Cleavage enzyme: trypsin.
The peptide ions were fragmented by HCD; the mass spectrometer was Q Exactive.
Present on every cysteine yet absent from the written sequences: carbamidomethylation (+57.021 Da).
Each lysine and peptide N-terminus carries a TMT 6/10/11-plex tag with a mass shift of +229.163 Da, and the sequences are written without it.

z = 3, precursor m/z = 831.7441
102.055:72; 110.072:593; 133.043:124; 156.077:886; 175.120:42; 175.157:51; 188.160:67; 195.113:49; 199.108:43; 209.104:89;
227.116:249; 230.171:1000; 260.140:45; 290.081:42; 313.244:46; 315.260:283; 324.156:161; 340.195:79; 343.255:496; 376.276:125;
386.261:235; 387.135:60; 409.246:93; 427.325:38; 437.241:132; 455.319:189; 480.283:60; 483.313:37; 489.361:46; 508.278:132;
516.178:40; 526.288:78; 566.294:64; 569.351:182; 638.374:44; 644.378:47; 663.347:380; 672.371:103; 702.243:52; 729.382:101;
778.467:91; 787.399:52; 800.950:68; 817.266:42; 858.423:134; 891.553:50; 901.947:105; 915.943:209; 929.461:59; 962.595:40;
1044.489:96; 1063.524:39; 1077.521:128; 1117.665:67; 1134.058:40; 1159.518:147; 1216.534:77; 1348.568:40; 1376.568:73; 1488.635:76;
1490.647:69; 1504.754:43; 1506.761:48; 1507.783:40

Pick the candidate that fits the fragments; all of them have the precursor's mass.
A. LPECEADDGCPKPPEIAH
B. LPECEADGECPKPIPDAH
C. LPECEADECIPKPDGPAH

A, that is, LPECEADDGCPKPPEIAH.

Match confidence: firm
Peak labels: imm. E = 102.055, imm. H = 110.072, imm. C(cam) = 133.043, y1 = 156.077, internal PP = 195.113, y2-H2O = 209.104, y2 = 227.116, tag ion = 230.171, internal EC = 290.081, a1 = 315.260, internal PPE = 324.156, y3 = 340.195, b1 = 343.255, internal PEC = 387.135, internal PK-CO = 427.325, internal PPEI = 437.241, internal PK = 455.319, internal PPEIA = 508.278, internal PECE = 516.178, y5 = 566.294, b3 = 569.351, y6 = 663.347, internal GCPK = 672.371, internal PECEAD = 702.243, b4 = 729.382, internal PKPPE = 778.467, b5 = 858.423, internal PKPPEI = 891.553, b12^2 = 915.943, b6 = 929.461, b7 = 1044.489, b15^2 = 1077.521, y8 = 1117.665, b16^2 = 1134.058, b8 = 1159.518, b9 = 1216.534, a10 = 1348.568, b10 = 1376.568